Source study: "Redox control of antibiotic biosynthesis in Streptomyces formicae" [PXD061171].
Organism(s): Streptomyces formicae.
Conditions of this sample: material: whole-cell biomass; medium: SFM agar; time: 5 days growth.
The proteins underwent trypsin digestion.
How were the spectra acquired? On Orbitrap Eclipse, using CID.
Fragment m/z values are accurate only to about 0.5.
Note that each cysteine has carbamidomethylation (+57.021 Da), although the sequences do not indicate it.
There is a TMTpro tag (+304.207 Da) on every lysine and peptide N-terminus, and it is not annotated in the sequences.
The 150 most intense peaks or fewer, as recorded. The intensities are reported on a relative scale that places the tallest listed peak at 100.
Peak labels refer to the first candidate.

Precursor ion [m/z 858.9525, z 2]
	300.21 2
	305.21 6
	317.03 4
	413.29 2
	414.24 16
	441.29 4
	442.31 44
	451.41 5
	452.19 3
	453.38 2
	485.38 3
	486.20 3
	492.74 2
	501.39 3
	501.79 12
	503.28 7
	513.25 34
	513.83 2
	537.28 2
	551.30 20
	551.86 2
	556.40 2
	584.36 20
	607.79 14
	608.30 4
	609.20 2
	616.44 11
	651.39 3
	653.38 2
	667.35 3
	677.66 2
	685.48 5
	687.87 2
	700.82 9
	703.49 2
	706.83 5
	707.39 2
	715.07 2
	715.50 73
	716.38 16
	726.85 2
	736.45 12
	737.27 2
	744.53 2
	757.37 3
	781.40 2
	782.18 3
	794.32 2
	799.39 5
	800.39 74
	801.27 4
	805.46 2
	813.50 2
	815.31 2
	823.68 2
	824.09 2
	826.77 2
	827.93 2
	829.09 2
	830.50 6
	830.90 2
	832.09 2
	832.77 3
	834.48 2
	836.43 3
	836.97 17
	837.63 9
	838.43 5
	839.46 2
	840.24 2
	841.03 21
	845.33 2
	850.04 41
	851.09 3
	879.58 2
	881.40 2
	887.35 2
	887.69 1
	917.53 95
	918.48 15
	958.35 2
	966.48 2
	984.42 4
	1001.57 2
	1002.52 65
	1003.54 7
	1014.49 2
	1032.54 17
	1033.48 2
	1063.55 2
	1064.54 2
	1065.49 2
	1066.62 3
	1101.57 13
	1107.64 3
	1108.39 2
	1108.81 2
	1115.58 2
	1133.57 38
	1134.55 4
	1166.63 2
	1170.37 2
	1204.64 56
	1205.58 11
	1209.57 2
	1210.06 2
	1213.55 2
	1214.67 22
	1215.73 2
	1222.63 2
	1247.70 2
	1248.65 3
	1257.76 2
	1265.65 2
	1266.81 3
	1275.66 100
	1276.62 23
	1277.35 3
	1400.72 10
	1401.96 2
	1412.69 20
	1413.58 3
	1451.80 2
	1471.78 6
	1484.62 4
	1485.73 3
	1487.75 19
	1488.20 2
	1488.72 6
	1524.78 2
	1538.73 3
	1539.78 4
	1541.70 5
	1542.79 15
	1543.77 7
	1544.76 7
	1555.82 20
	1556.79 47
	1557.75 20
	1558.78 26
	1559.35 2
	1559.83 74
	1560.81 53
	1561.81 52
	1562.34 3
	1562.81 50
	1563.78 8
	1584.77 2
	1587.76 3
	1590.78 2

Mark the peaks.
503.28 y4; 616.44 y5; 715.50 y6; 830.50 y7; 917.53 y8; 1032.54 y9; 1133.57 y10; 1204.64 y11; 1275.66 y12; 442.31 b1; 513.25 b2; 584.36 b3; 685.48 b4; 800.39 b5; 1002.52 b7; 501.79 b7++; 1101.57 b8; 551.30 b8++; 1214.67 b9; 607.79 b9++; 1400.72 b10; 700.82 b10++; 1471.78 b11; 736.45 b11++; 1542.79 b12; 1115.58 y10-H2O; 667.35 b4-H2O; 984.42 b7-H2O; 414.24 a1; 556.40 a3; 850.04 prec-H2O++; 716.38 y6 iso1; 801.27 b5 iso1; 918.48 y8 iso1; 1003.54 b7 iso1; 1033.48 y9 iso1; 1134.55 y10 iso1; 1205.58 y11 iso1; 1215.73 b9 iso1; 1276.62 y12 iso1; 1543.77 b12 iso1

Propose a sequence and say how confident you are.
HAATDSDVLWAAR, probability 99%

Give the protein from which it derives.
Flavin-dependent thymidylate synthase (thyX, A0A291QGQ0), residues 24 to 36.

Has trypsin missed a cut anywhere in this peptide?
Zero missed sites.

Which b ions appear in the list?
b1, b2, b3, b4, b5, b7, b8, b9, b10, b11 and b12.